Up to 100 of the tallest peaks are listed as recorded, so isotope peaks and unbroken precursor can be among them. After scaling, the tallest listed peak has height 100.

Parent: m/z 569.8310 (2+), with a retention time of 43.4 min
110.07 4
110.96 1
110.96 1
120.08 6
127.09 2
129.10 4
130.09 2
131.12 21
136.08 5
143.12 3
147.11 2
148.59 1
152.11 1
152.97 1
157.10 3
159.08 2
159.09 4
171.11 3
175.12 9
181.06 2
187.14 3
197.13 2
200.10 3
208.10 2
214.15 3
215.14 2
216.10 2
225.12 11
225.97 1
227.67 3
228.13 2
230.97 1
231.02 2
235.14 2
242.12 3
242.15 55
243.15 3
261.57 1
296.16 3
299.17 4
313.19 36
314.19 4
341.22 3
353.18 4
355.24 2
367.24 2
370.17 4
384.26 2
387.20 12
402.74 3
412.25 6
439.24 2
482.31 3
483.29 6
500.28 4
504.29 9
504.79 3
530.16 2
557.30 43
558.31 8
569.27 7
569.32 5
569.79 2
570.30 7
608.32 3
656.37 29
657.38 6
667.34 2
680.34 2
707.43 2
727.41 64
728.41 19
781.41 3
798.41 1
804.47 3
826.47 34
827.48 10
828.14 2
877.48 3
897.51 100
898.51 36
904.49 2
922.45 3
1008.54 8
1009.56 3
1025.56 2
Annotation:
ion	m/z
y9	897.51
y7	727.41
b2	242.15
y5	557.30
y9 M+1	898.51
b3	313.19
y8	826.47
y6	656.37
y7 M+1	728.41
y3	387.20
b2-NH3	225.12
y8 M+1	827.48
y1	175.12
y10-H2O^2	504.29
y10-NH3	1008.54
y5 M+1	558.31
b4	412.25
y6 M+1	657.38
b5	483.29
internal VG-CO	129.10
y4	500.28
internal QAV	299.17
y3-NH3	370.17
b3 M+1	314.19
internal AV-CO	143.12
internal QA	200.10
b2 M+1	243.15
b3-NH3	296.16
internal AV	171.11
y10-H2O^2 M+1	504.79
a2	214.15
internal AVAV	341.22
internal VG	157.10
internal AVG	228.13
Call: LQAVAVGLPDR
Estimated confidence: 99%
Modified residues: none
Calculated mass: 1137.6506 Da
Mass error: -2.8 ppm
Bonds covered: 8 of 10
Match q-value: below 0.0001
Protein: Apolipoprotein B receptor (APOBR, Q0VD83)
Protein positions: 742-752
Taxon: Homo sapiens
Precursor neutral mass: 1137.647 Da
Order not shown by the fragments: L1-Q2, P9-D10

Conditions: Sample species: Homo sapiens. The sample: material: colon biopsy tissue; clinical group: severe ulcerative colitis; treatment: none (no infliximab history). Enzyme: trypsin. How were the spectra acquired? On Orbitrap Exploris 480, using HCD.